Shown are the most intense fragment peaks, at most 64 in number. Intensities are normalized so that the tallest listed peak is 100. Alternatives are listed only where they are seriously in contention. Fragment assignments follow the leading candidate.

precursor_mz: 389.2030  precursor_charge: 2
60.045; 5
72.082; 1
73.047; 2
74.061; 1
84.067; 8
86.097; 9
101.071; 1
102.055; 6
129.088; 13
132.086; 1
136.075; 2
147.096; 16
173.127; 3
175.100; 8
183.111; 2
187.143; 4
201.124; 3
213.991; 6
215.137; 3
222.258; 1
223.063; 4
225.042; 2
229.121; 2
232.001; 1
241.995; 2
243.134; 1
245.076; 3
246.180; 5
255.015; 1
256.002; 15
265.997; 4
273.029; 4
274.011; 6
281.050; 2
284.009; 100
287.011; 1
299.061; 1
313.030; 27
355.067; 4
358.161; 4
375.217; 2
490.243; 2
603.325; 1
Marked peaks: 246.180: y2 +VK | 375.217: y3 +E | 490.243: y4 +D | 603.325: y5 +L | 60.045: a1 | 72.082: immonium V | 86.097: immonium L/I | 102.055: immonium E
Peptide matches: {"SSLDEVK": "90%"}
Calculated mass: 776.3916 Da
Precursor error: -0.2 ppm
Matched intensity: 11%
Bond coverage: 4 of 6
Protein match: Iron-compound ABC transporter, iron-compound-binding protein (SPD_1652, A0A0H2ZMC3)
Residues: 46-52
Taxon: Streptococcus pneumoniae

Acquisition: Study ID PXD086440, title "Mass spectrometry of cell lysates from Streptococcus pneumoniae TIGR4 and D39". The study covers Streptococcus pneumoniae TIGR4 and Streptococcus pneumoniae D39. The proteins were cleaved with trypsin. MS used: Q Exactive HF.